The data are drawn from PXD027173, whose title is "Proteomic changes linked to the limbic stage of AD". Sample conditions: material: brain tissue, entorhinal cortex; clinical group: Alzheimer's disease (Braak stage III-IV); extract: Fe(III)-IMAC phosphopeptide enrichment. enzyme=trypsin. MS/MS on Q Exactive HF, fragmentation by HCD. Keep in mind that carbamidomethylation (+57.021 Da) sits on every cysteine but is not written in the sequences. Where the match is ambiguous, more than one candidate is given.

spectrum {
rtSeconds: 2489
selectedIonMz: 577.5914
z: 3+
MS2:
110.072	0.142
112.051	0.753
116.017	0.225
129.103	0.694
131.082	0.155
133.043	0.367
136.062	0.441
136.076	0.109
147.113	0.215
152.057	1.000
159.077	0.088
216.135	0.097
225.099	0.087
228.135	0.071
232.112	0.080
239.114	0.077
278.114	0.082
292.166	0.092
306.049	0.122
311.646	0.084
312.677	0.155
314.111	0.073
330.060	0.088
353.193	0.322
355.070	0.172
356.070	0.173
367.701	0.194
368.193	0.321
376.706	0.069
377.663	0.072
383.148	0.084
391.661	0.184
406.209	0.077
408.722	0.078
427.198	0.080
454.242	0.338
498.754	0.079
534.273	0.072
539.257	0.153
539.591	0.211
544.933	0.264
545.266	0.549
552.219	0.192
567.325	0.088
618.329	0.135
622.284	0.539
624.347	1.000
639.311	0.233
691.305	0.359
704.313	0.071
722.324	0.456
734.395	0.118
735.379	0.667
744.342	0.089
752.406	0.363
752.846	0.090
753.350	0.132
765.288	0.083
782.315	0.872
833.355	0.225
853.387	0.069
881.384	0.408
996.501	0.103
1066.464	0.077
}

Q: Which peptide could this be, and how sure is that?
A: KYNTDCVQGLTHS[Phospho]K, 98%

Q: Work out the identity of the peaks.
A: {"y1": 147.113, "y2": 314.111, "y4": 552.219, "y6": 722.324, "b2": 292.166, "b3": 406.209, "b5": 622.284, "b5 2+": 311.646, "b6": 782.315, "b6 2+": 391.661, "b7": 881.384, "b9": 1066.464, "y1-H2O": 129.103, "y2-H3PO4": 216.135, "y3-H3PO4": 353.193, "y4-H3PO4": 454.242, "y5-H3PO4": 567.325, "y6-H3PO4": 624.347, "y6-H2O": 704.313, "y6-H3PO4 2+": 312.677, "y7-H3PO4": 752.406, "y7-NH3": 833.355, "y7-H3PO4 2+": 376.706, "y13-H3PO4 2+": 752.846, "b6-NH3": 765.288, "b6-NH3 2+": 383.148, "a7": 853.387, "precursor-H3PO4 3+": 544.933, "internal VQ": 228.135, "internal TH": 239.114, "internal YN": 278.114, "H immonium": 110.072, "C(cam) immonium": 133.043, "Y immonium": 136.076, "y13-H3PO4 2+ 13C": 753.350}